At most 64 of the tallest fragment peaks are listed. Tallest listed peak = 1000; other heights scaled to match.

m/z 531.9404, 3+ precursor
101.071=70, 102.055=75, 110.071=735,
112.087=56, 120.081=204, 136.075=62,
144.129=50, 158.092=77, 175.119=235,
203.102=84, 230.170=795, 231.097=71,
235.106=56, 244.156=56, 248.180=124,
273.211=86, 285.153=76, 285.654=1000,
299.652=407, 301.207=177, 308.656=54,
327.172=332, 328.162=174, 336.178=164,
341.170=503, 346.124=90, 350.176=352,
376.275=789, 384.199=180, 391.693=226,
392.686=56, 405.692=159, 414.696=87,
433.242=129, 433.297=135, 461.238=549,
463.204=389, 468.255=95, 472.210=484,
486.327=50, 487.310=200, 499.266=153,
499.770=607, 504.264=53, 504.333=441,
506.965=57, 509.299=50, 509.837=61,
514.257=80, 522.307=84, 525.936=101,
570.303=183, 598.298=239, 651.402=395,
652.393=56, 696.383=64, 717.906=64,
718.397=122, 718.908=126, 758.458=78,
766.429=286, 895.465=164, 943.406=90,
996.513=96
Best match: [TMT6plex]-AC[Carbamidomethyl]HTEDFQK[TMT6plex]
Reliability: near certain, 99%
Calculated mass: 1592.8023 Da
Explained intensity: 64%
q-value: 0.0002
Matched peaks: 101.071 Q immonium | 102.055 E immonium | 110.071 H immonium | 120.081 F immonium | 203.102 int(TE-CO) | 230.170 tag ion | 231.097 int(TE) | 244.156 y(2)-NH3++ | 273.211 a(1) | 299.652 b(3)++ | 301.207 b(1) | 341.170 b(4)-H2O++ | 346.124 int(TED) | 350.176 b(4)++ | 376.275 y(1) | 405.692 b(5)-H2O++ | 414.696 b(5)++ | 433.242 a(2) | 461.238 b(2) | 463.204 b(6)-H2O++ | 472.210 b(6)++ | 487.310 y(2)-NH3 | 504.333 y(2) | 525.936 parent-H2O+++ | 570.303 a(3) | 598.298 b(3) | 651.402 y(3) | 766.429 y(4) | 895.465 y(5) | 943.406 b(6) | 996.513 y(6)

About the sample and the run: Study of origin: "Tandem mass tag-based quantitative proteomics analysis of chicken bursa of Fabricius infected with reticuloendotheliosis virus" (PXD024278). Sampled organism(s): Gallus gallus. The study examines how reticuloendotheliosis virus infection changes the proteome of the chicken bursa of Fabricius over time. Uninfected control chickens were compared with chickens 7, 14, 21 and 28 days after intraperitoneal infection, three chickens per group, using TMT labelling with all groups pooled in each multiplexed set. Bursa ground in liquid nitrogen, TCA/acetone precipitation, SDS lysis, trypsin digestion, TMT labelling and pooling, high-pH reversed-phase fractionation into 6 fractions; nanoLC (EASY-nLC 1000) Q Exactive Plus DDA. Experimental condition: strain: specific-pathogen-free chicken; material: bursa of Fabricius; fraction: 5. Enzyme: trypsin. Spectra were recorded on Q Exactive Plus using HCD fragmentation.